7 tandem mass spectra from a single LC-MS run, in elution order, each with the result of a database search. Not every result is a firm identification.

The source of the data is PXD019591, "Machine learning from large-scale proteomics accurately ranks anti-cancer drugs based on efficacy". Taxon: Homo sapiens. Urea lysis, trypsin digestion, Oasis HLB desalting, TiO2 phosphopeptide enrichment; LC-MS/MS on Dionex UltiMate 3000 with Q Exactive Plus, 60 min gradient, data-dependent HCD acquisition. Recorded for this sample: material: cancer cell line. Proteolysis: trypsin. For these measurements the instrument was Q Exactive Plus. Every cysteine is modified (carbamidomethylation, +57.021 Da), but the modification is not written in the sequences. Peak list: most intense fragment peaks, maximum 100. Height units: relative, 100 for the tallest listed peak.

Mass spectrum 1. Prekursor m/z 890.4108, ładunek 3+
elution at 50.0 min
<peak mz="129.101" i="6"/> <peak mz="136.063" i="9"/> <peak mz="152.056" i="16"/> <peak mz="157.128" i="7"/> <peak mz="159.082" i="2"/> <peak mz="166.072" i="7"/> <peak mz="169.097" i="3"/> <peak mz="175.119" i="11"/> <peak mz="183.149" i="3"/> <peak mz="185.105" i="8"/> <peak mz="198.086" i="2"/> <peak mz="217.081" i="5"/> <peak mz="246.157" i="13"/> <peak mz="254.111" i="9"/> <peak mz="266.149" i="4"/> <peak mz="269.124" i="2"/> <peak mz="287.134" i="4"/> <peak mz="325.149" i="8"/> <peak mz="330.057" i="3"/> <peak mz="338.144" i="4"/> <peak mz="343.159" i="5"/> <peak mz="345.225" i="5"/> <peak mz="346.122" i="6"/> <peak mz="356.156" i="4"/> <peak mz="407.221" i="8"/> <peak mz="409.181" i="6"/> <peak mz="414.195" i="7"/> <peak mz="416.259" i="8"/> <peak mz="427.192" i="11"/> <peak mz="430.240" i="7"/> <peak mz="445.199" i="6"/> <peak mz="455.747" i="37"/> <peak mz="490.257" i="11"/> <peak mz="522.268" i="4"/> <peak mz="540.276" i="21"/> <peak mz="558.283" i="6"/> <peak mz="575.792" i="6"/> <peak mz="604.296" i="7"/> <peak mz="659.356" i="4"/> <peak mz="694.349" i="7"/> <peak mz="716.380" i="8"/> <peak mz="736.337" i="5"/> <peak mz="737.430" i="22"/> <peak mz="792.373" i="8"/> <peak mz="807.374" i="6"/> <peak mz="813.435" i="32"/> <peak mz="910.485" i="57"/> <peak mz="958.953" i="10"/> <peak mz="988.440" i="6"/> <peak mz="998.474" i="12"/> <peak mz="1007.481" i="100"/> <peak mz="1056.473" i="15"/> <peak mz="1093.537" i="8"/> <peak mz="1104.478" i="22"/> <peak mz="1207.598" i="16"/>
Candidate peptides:
1. ALSGAGTPPAGGGAGGGGAGGGGS(ph)PPGGWAVAR, probability 0.90
Precursor mass error: -1.4 ppm
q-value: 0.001
Protein: Forkhead box protein K2 (FOXK2, Q01167)
Protein positions: 7-39
Measured neutral mass: 2668.211 Da
Specificity: one end was not made by the enzyme
Order not fixed by the main ion series: A1-T7, P8-S24, G28-W29
Annotated peaks: y26-H3PO4++ = 1007.48, y9 = 910.49, y9++ = 455.75, y8 = 813.44, b7-H2O = 540.28, y14-H3PO4 = 1207.60, y26++ = 1056.47, y2 = 246.16, y10-H3PO4++ = 490.26, y1 = 175.12, y25-H3PO4++ = 958.95, y8++ = 407.22, y12-H3PO4 = 1093.54, y4 = 416.26, y7 = 716.38, y14-H3PO4++ = 604.30, b7 = 558.28, y13-H3PO4++ = 575.79, y3 = 345.23, y6 = 659.36, internal GAGT = 287.13, internal PPA = 266.15, internal PA = 169.10

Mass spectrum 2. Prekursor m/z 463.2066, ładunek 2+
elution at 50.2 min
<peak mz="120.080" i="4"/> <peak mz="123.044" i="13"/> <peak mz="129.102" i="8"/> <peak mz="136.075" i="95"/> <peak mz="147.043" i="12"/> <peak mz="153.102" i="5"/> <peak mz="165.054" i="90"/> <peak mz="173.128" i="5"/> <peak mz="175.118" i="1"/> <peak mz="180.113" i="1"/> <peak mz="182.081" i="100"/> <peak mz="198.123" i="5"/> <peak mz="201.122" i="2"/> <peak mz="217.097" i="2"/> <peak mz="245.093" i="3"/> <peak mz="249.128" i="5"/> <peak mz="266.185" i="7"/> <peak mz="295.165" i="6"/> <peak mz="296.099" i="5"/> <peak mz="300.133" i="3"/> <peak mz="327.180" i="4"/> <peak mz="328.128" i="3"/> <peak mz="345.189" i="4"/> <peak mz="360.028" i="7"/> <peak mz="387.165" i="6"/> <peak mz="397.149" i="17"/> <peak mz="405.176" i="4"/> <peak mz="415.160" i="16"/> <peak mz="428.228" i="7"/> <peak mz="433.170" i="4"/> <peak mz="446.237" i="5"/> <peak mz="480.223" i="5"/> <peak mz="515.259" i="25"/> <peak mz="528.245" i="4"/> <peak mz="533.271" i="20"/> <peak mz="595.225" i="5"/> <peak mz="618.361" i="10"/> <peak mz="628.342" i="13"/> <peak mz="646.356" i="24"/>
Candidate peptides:
1. KS(ph)FTSLY, probability 0.80
2. KSFT(ph)SLY, probability 0.10
3. KSFTS(ph)LY, probability 0.10
These differ only in where the modification sits.
Protein: Centrosomal protein of 170 kDa (CEP170, Q5SW79)
Protein positions: 957-963
Measured neutral mass: 924.399 Da
Annotated peaks (first sequence): y1 = 182.08, immonium Y = 136.08, b6-H3PO4 = 646.36, b5-H3PO4 = 533.27, y2 = 295.17, b2-H3PO4 = 198.12, internal SL-CO = 173.13, b2 = 296.10, b4-H3PO4 = 446.24, immonium F = 120.08, b3-H3PO4 = 345.19, internal SL = 201.12

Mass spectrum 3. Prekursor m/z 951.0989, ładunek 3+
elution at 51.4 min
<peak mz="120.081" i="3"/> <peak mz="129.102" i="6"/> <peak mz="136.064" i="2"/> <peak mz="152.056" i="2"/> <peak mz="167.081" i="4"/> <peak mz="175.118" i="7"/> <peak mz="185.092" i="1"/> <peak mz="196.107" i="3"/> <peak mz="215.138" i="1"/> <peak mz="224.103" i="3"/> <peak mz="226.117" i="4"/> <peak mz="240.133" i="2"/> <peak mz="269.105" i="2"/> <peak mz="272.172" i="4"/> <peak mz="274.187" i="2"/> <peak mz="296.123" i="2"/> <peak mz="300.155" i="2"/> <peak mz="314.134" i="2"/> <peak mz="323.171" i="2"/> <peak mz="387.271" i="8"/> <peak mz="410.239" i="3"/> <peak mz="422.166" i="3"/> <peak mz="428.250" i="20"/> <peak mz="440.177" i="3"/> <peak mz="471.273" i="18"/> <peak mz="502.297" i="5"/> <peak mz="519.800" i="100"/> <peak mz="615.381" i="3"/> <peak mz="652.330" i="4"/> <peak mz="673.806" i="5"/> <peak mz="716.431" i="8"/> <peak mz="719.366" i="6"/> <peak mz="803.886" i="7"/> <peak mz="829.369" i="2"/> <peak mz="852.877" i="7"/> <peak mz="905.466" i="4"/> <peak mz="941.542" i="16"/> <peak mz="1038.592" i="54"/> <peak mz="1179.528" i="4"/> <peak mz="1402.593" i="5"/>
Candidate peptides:
1. KVDENENCSSLGS(ph)PSEPPQTLDLVR, probability 0.65
2. KVDENENCSS(ph)LGSPSEPPQTLDLVR, probability 0.10
3. KVDENENCS(ph)SLGSPSEPPQTLDLVR, probability 0.10
These differ only in where the modification sits.
Protein: Regulation of nuclear pre-mRNA domain-containing protein 1A (RPRD1A, Q96P16)
Protein positions: 144-168
Measured neutral mass: 2850.275 Da
Annotated peaks (first sequence): y9++ = 519.80, y9 = 1038.59, y8++ = 471.27, y8 = 941.54, y6 = 716.43, y3 = 387.27, y1 = 175.12, b13-H3PO4 = 1402.59, y4 = 502.30, internal PS-H2O = 167.08, internal PQ = 226.12, internal PPQTLD = 652.33, y5 = 615.38, b7 = 829.37, internal PSE-H2O = 296.12, internal PSE = 314.13, internal PPQ = 323.17, y2 = 274.19, internal TL = 215.14, internal PS = 185.09

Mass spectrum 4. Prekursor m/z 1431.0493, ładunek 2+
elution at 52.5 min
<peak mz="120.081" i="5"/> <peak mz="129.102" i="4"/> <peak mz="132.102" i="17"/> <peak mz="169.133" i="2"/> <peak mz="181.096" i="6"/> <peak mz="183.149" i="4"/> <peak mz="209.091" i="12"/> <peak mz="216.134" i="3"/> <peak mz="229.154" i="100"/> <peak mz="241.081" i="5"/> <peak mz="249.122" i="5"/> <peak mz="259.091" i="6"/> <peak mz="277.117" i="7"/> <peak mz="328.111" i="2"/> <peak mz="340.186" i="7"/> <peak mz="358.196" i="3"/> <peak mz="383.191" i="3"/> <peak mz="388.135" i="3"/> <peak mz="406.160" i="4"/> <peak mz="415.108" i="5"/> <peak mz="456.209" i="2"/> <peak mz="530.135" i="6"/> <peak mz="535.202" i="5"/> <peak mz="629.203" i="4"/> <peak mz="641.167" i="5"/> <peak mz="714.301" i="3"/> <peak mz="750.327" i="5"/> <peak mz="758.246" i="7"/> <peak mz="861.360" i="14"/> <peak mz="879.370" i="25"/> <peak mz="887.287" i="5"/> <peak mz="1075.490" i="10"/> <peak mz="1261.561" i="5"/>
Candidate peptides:
1. FEEESKEPVADEEEEDS(ph)DDDVEPI, probability 0.90
Precursor mass error: -0.7 ppm
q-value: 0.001
Protein: Methylosome subunit pICln (CLNS1A, P54105)
Protein positions: 86-109
Measured neutral mass: 2860.084 Da
Specificity: one end was not made by the enzyme
Order not fixed by the main ion series: F1-E2, S5-K6, P8-V9, A10-D11, E12-V21
Annotated peaks: y2 = 229.15, b7 = 879.37, y1 = 132.10, b7-H2O = 861.36, b9 = 1075.49, b2 = 277.12, y3-H2O = 340.19, internal EE = 259.09, immonium F = 120.08, b11 = 1261.56, a2 = 249.12, b4 = 535.20, internal EE-H2O = 241.08, b6 = 750.33, b3 = 406.16, y3 = 358.20, internal EEE = 388.14, internal PVAD = 383.19, internal SK = 216.13

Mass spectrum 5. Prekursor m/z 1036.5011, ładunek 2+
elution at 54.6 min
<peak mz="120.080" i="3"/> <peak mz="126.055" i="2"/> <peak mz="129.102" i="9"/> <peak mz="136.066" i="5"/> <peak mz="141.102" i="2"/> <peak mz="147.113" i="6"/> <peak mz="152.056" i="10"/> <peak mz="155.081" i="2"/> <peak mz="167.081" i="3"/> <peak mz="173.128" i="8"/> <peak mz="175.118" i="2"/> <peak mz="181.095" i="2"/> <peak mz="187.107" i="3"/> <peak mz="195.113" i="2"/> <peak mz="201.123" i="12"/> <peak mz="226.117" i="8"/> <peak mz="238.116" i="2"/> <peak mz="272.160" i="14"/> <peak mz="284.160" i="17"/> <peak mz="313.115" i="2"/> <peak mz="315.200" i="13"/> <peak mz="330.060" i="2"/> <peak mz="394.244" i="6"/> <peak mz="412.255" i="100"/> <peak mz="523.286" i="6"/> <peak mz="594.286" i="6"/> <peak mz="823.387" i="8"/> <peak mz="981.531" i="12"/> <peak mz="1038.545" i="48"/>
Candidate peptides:
1. SLAAGGES(ph)PALGPETLEPPAK, probability 0.90
Precursor mass error: +0.1 ppm
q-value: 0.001
Protein: MHC class II regulatory factor RFX1 (RFX1, P22670)
Protein positions: 942-962
Measured neutral mass: 2070.988 Da
Specificity: one end was not made by the enzyme
Order not fixed by the main ion series: S1-L2, A4-L11, P13-E17, P19-A20
Annotated peaks: y4 = 412.26, y10 = 1038.55, b3 = 272.16, y3 = 315.20, y9 = 981.53, b2 = 201.12, y1-H2O = 129.10, a2 = 173.13, b10-H3PO4 = 823.39, y5-H2O = 523.29, y4-H2O = 394.24, y1 = 147.11, internal GP = 155.08, internal PP = 195.11

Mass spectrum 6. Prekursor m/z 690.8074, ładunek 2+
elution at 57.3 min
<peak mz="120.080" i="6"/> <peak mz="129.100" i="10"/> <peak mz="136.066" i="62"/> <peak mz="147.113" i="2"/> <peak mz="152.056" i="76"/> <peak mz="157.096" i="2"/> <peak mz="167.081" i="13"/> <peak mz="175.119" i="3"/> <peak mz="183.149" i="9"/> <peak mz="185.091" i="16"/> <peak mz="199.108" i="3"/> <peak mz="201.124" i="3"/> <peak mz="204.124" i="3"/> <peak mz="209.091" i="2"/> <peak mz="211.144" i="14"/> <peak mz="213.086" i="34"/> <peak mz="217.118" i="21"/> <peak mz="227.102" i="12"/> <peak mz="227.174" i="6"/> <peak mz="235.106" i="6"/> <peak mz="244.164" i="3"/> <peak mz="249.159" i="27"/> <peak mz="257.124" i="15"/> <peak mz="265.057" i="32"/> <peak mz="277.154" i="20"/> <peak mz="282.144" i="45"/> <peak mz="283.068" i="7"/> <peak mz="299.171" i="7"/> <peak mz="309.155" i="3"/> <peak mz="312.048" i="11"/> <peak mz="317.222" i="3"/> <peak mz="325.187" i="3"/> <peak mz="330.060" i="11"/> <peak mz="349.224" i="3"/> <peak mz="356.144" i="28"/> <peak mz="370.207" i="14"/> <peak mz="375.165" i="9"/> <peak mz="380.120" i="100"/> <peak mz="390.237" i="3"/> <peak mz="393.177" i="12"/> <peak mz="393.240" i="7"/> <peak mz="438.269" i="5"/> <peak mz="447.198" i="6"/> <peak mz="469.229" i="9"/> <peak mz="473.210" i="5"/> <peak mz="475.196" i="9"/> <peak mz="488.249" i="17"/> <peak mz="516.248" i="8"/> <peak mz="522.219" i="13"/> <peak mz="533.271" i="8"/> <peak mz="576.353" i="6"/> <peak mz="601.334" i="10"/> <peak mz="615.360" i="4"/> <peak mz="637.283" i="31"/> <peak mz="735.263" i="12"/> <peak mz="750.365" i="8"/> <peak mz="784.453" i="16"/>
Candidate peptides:
1. LYAGQLPEEPS(ph)P, probability 0.90
Precursor mass error: -0.6 ppm
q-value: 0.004
Protein: Tyrosine-protein phosphatase non-receptor type 7 (PTPN7, P35236)
Protein positions: 349-360
Measured neutral mass: 1379.600 Da
Specificity: one end was not made by the enzyme
Order not fixed by the main ion series: L1-Y2, A3-Q5, P7-E9, S11-P12
Annotated peaks: y3 = 380.12, y3-H3PO4 = 282.14, y2-H2O = 265.06, y6-H3PO4 = 637.28, internal PEE = 356.14, a2 = 249.16, b2 = 277.15, y2-H3PO4 = 185.09, internal AGQ = 257.12, internal AGQL = 370.21, y6 = 735.26, internal LPEE = 469.23, y7-H3PO4 = 750.37, b5-NH3 = 516.25, b5 = 533.27, y2 = 283.07, internal GQL = 299.17

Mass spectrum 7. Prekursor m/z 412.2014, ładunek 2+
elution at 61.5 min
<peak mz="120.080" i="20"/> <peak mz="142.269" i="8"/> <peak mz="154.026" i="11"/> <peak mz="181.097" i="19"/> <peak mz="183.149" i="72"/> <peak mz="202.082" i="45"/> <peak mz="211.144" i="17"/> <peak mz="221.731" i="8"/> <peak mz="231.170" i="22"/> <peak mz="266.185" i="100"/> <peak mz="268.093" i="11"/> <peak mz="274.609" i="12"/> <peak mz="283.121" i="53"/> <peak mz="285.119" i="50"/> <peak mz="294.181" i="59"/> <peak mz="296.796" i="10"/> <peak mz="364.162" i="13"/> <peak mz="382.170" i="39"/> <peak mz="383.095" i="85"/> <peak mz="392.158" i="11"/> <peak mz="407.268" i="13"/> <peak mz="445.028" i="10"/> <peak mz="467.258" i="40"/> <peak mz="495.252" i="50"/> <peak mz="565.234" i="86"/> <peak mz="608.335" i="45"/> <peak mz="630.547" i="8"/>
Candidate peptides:
1. SNT(ph)PILV, probability 0.90
2. S(ph)NTPILV, probability 0.05
These differ only in where the modification sits.
Precursor mass error: -0.7 ppm
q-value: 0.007
Protein: Glucose-6-phosphate isomerase (GPI, P06744)
Protein positions: 107-113
Measured neutral mass: 822.388 Da
Specificity: one end was not made by the enzyme
Order not fixed by the main ion series: S1-N2, P4-I5, L6-V7
Annotated peaks (first sequence): b3 = 383.10, b5-H3PO4 = 495.25, b3-H3PO4 = 285.12, b6-H3PO4 = 608.34, b2 = 202.08, b4-H3PO4 = 382.17, y2 = 231.17, internal T(ph)PI = 392.16